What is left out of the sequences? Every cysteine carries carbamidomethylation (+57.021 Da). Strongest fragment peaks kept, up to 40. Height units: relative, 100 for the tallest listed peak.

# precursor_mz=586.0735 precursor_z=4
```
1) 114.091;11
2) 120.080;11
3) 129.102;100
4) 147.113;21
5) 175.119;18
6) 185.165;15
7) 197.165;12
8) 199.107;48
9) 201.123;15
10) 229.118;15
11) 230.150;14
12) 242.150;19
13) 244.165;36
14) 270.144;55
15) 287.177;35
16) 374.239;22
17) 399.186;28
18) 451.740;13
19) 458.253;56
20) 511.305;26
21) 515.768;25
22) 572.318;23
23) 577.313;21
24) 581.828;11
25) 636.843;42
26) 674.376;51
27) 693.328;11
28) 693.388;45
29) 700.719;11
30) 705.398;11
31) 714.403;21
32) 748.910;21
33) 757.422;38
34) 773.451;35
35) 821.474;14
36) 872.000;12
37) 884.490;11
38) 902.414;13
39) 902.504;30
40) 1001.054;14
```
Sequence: KLVEETKQLELDLNDERLR
Assignment confidence: 90%
Runners-up: nothing close
Modifications: none
Elemental formula: C100H173N29O35
Share of listed intensity explained: 13%
Bond coverage: 4 of 18
Protein's organism: Homo sapiens
Order not shown by the fragments: K1-L11, L13-D15, E16-L18
Peak identities:
```
1) 114.091;11 <none>
2) 120.080;11 <none>
3) 129.102;100 <none>
4) 147.113;21 <none>
5) 175.119;18 <y1>
6) 185.165;15 <none>
7) 197.165;12 <none>
8) 199.107;48 <none>
9) 201.123;15 <none>
10) 229.118;15 <none>
11) 230.150;14 <none>
12) 242.150;19 <none>
13) 244.165;36 <none>
14) 270.144;55 <none>
15) 287.177;35 <y4^2>
16) 374.239;22 <none>
17) 399.186;28 <none>
18) 451.740;13 <none>
19) 458.253;56 <y7^2>
20) 511.305;26 <none>
21) 515.768;25 <y8^2>
22) 572.318;23 <none>
23) 577.313;21 <none>
24) 581.828;11 <none>
25) 636.843;42 <none>
26) 674.376;51 <none>
27) 693.328;11 <none>
28) 693.388;45 <none>
29) 700.719;11 <none>
30) 705.398;11 <none>
31) 714.403;21 <none>
32) 748.910;21 <none>
33) 757.422;38 <none>
34) 773.451;35 <none>
35) 821.474;14 <none>
36) 872.000;12 <none>
37) 884.490;11 <none>
38) 902.414;13 <none>
39) 902.504;30 <none>
40) 1001.054;14 <none>
```

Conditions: Sample from Homo sapiens. Recorded for this sample: clinical group: histologically normal; time: adult; material: frontal cortex; extract: basic reversed-phase peptide fractionation; method: basic reversed-phase fractionation, LTQ Orbitrap Elite; fraction: 21. Protease: trypsin. Fragmentation method: HCD.